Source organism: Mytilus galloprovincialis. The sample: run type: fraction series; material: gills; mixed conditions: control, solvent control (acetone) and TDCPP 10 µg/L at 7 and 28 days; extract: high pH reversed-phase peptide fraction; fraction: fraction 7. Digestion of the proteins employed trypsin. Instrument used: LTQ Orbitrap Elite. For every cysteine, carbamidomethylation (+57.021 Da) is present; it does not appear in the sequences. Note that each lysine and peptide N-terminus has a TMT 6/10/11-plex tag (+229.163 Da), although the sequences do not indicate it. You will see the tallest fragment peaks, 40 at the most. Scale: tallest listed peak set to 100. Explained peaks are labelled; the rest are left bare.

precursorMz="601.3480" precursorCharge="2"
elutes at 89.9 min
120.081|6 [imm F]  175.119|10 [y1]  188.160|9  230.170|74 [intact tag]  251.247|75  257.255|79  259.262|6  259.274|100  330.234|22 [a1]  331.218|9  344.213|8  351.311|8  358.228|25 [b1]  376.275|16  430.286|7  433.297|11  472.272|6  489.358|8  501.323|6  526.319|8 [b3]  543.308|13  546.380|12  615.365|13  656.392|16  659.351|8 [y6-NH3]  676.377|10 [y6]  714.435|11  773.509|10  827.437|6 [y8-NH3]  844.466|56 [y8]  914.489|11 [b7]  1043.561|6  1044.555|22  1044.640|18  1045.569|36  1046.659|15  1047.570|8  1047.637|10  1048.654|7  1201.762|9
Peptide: QPAPSFGIR
Posterior probability: 98%
Calculated mass: 1200.6818 Da
Precursor mass error: -0.3 ppm
Share of listed intensity explained: 30%
Cleavages seen: 4 of 8
Protein's organism: Mytilus galloprovincialis
Likely interfering peptide: TVANVIK, 2+, precursor 601.90. Ions: y1 (376.275), b2 (430.286), y2 (489.358), b3 (501.323), b4 (615.365), b5 (714.435), y5 (773.509)